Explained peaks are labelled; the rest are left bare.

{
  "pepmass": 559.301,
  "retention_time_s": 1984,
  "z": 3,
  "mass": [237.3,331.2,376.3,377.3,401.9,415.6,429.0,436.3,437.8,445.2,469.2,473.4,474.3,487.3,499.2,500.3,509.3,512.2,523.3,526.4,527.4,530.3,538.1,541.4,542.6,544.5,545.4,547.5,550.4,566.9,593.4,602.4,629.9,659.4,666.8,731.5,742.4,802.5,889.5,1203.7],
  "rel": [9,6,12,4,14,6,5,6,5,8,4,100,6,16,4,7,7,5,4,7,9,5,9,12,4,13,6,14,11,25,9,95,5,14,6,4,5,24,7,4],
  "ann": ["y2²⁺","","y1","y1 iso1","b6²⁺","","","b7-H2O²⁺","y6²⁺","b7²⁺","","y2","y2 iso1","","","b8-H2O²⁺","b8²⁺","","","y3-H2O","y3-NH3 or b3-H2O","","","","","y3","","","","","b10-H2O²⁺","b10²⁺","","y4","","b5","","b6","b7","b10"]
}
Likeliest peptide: (+229.16)-SLDEGASQDAPK(+229.16)
Certainty: high, 99%
Alternatives: none
Modified residues: a TMT 6/10/11-plex tag on the N-terminus and a TMT 6/10/11-plex tag on K12
Formula: C65[13C]8H120N16[15N]2O26
Calculated mass: 1674.8830 Da
Measured neutral mass: 1674.881 Da
Stretches of unproven order: S1-G5

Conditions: Organism of origin: Homo sapiens. Sample conditions: run type: fraction series; strain: Jurkat; material: cells; health: T-cell acute lymphoblastic leukemia cell line; time: 4 hours; tmt channels: vehicle (DMSO) x3, ALV1 1 µM, ALV2 1 µM; fraction: 16. The digestion used trypsin. Instrument: Orbitrap Fusion Lumos (fragmentation by CID). Fragment masses are of low resolution, good to about 0.5 m/z.